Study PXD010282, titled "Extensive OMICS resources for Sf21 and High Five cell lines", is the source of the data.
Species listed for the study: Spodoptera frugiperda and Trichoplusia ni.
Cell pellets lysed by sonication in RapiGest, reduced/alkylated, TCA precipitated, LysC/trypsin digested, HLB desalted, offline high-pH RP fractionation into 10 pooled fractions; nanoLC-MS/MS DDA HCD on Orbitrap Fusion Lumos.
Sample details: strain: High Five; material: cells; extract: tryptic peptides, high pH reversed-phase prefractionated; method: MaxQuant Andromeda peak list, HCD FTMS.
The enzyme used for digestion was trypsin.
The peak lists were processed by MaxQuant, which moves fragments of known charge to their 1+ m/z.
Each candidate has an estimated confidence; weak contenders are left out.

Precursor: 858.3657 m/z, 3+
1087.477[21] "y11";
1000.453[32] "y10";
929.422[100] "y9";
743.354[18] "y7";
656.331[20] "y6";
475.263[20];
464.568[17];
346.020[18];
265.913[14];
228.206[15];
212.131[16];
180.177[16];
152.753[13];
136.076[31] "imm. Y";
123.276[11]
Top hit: LSEFNDENATSDYSAGESSFSSTK - low
Neutral mass: 2572.075 Da